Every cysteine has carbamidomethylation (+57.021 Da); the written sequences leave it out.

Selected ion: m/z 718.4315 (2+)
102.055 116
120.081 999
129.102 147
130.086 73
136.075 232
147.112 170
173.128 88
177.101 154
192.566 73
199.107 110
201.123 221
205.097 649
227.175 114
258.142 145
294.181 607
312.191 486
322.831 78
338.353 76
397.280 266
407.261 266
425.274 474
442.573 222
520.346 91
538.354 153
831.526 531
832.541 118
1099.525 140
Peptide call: FGVTSIPTLILFK
Reliability: almost certain, 99%
Calculated mass: 1434.8486 Da | Backbone bonds with an ion: 6 of 12 | Source protein: Thioredoxin (HMPREF9195_01176, A0AA87NT29) | Observed mass: 1434.848 Da | Stretches of unproven order: F1-G2, V3-I6, P7-L9
Assigned peaks:
  120.081 Imm-F
  129.102 y1-H2O
  130.086 y1-NH3
  147.112 y1
  173.128 internal-VT-CO
  177.101 a2
  199.107 internal-PT
  201.123 internal-VT
  205.097 b2
  227.175 internal-LI
  258.142 internal-GVT
  294.181 y2
  312.191 internal-IPT
  407.261 y3
  425.274 internal-IPTL
  520.346 y4
  538.354 internal-PTLIL
  831.526 y7

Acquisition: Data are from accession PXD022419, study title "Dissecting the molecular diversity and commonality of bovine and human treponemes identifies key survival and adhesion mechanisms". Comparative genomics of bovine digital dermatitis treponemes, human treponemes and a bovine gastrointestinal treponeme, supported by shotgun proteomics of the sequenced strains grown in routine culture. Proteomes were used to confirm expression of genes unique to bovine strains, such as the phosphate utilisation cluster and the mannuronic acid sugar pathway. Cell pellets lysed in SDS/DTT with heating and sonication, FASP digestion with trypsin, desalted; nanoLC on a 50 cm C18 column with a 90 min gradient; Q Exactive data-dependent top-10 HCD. Recorded for this sample: material: cell pellet. Protein digestion was performed with trypsin. Data acquired on Q Exactive.